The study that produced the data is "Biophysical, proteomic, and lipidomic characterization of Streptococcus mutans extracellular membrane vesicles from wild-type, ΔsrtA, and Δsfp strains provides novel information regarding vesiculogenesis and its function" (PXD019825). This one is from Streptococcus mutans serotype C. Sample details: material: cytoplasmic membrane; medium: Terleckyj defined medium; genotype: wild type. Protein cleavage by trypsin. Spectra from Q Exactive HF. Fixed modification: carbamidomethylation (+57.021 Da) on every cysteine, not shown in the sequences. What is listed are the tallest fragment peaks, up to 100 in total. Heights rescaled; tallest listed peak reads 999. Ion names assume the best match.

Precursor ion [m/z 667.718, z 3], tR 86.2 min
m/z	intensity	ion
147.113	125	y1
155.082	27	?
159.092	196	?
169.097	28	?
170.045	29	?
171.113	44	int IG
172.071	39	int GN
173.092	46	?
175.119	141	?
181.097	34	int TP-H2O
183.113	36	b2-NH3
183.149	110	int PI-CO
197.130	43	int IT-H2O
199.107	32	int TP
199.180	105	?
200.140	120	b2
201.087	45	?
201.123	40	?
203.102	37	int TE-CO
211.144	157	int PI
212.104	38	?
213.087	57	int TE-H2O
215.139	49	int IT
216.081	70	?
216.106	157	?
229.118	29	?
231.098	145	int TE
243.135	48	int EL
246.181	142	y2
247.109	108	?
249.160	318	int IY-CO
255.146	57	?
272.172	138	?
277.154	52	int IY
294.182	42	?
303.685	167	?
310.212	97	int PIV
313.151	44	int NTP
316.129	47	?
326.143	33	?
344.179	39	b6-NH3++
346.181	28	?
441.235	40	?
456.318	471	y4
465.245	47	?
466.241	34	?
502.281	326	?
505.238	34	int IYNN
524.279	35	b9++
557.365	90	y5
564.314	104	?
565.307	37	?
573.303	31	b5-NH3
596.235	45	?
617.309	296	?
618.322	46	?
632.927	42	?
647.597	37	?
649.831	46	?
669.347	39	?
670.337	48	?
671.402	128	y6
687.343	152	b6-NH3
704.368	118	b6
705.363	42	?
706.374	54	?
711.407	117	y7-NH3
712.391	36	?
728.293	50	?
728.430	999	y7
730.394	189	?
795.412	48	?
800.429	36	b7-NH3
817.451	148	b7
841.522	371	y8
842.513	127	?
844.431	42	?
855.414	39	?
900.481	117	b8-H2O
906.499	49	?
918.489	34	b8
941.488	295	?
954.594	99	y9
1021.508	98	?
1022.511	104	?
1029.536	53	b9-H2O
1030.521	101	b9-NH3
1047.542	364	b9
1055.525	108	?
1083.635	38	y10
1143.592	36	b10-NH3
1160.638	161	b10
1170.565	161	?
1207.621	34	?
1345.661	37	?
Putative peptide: AKIYNNITELIGNTPIVK, 99%
PTMs: none | Formula: C91H153N23O27 | Theoretical neutral mass: 2000.1306 Da | Intensity explained: 56% | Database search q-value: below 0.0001 | From protein: Cysteine synthase (cysK, A0AAX1JZP6) | Measured neutral mass: 2000.132 Da | Order not fixed by the main ion series: A1-K2, I3-N6, P15-I16